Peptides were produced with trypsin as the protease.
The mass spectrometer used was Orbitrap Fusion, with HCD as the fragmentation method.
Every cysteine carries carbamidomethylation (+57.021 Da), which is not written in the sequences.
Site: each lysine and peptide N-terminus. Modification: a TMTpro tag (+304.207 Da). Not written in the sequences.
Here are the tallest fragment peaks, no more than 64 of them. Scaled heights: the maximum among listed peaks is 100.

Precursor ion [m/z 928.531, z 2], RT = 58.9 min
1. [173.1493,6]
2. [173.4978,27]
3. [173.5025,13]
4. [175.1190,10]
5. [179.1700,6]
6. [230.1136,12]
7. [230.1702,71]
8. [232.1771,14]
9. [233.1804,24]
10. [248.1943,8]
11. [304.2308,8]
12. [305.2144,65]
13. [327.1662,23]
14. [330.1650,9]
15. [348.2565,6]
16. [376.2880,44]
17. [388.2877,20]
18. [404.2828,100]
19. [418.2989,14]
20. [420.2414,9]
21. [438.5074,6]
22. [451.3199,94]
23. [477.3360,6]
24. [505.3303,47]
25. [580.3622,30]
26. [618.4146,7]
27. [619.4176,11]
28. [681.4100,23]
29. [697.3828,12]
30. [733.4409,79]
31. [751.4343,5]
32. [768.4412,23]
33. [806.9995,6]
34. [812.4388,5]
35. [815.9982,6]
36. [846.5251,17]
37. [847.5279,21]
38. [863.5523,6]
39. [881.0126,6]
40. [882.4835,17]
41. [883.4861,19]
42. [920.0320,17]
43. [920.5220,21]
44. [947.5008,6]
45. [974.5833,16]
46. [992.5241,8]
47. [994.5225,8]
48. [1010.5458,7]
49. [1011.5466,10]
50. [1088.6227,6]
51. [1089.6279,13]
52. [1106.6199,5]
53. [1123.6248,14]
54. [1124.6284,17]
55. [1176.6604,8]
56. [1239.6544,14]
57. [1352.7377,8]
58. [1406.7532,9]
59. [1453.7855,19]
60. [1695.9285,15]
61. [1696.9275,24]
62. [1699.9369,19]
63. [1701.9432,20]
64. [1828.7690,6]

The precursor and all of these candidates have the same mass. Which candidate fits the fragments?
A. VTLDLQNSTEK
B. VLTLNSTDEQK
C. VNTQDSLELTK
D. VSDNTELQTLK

Option A, VTLDLQNSTEK. Ion types: b and y; matched: 14 for A, 4 for B, 2 for C and 2 for D.

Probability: 99%
Interpreted peaks: 305.2144 whole tag; 330.1650 internal TLD; 376.2880 a(1); 404.2828 b(1); 451.3199 y(1); 477.3360 a(2); 505.3303 b(2); 580.3622 y(2); 618.4146 b(3); 681.4100 y(3); 733.4409 b(4); 768.4412 y(4); 846.5251 b(5); 882.4835 y(5); 883.4861 y(5) 13C; 974.5833 b(6); 992.5241 y(6)-18; 1010.5458 y(6); 1088.6227 b(7); 1123.6248 y(7); 1124.6284 y(7) 13C